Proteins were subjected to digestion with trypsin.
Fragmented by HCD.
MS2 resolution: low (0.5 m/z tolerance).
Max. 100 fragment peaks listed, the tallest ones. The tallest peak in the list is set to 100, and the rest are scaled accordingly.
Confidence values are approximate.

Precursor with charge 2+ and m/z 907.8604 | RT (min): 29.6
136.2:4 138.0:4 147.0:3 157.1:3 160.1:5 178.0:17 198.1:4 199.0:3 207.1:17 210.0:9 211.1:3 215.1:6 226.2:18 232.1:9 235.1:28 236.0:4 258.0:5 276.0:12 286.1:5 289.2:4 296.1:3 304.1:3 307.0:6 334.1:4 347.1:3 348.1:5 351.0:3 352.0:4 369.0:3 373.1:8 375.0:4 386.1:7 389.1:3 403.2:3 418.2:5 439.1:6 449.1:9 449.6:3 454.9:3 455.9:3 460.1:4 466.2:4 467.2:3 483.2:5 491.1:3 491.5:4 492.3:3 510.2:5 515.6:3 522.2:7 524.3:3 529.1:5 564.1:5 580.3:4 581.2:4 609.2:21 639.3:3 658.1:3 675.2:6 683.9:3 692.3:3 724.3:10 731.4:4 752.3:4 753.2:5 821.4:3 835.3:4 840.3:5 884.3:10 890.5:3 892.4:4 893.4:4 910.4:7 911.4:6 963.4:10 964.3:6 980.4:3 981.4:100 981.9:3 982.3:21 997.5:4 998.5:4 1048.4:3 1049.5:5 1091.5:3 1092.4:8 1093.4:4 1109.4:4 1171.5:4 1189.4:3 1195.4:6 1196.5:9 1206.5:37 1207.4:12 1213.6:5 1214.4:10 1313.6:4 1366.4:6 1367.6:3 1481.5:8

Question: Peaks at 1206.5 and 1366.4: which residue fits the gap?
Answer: With a residue mass of 160.0, cysteine (C) with carbamidomethylation matches the gap of 159.9.

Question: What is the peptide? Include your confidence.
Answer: YAVDC[Carbamidomethyl]PQPC[Carbamidomethyl]DSSQC[Carbamidomethyl]K
P(correct): 99%
Next best: none

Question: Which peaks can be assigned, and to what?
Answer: y1 = 147.0, y4 = 522.2, y6 = 724.3, y7 = 884.3, y8 = 981.4, y9 = 1109.4, y10 = 1206.5, y11 = 1366.4, y12 = 1481.5, b2 = 235.1, b3 = 334.1, b4 = 449.1, y2-H2O = 289.2, y3-NH3 = 418.2, y8-H2O = 963.4, y9-NH3 = 1092.4, a2 = 207.1, y5 or b5 = 609.2, y9-NH3+i = 1093.4, y10+i = 1207.4, y11+i = 1367.6

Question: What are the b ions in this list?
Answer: b2, b3 and b4.

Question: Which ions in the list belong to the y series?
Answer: y1, y4, y6, y7, y8, y9, y10, y11 and y12.